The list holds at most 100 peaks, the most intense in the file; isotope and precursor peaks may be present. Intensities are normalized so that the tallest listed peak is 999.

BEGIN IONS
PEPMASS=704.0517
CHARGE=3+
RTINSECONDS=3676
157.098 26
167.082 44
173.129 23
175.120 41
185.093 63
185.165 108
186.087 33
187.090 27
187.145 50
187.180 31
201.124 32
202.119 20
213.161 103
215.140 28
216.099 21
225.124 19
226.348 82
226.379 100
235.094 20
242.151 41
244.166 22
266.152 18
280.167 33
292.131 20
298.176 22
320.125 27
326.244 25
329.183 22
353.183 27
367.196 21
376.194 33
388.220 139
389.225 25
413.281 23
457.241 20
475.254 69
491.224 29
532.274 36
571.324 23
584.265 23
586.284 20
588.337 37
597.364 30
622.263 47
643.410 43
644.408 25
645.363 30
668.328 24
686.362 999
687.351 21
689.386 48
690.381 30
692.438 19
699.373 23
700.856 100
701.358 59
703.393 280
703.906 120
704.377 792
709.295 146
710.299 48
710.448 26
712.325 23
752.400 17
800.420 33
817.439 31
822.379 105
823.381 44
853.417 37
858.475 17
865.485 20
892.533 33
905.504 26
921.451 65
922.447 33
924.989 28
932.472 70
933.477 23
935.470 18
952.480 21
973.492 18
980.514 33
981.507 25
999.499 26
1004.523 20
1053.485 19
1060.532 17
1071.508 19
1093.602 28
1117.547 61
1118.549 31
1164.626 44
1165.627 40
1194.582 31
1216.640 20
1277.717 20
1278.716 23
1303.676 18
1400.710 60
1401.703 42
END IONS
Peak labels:
* 388.220 = y4
* 475.254 = y5
* 588.337 = y6
* 689.386 = y7
* 817.439 = y8
* 932.472 = y9
* 1060.532 = y10
* 1117.547 = y11
* 1400.710 = y14
* 700.856 = y14++
* 213.161 = b2
* 326.244 = b3
* 413.281 = b4
* 597.364 = b6
* 710.448 = b7
* 457.241 = y5-H2O
* 800.420 = y8-NH3
* 692.438 = b7-H2O
* 185.165 = a2
* 280.167 = internal LSP-H2O
* 298.176 = internal LSP
* 584.265 = internal PSVGQD
* 389.225 = y4 iso1
* 701.358 = y14++ iso1
* 933.477 = y9 iso1
* 1118.549 = y11 iso1
* 1401.703 = y14 iso1
Likeliest peptide: VLLSPSIPSVGQDQTLSPGSK
Assignment confidence: 0.99
Modifications: none
Elemental formula: C92H156N24O32
Calculated monoisotopic mass: 2109.1317 Da
Species: Homo sapiens
Order not shown by the fragments: V1-L2, P5-S6, P8-V10, P18-K21
Apparently also in the isolation window: ELQSQISDTSVVLSMDNSR/3 at m/z 703.68, with y1 175.120, y3 376.194, y4 491.224, b5 586.284, y5 622.263, b6 699.373, y6 709.295, y7 822.379, y8 921.451

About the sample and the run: Source species: Homo sapiens. Experimental condition: strain: MCF7; material: cells; extract: pan-14-3-3 immunoprecipitation. The enzyme used for digestion was trypsin. How were the spectra acquired? On Orbitrap Exploris 480, using HCD.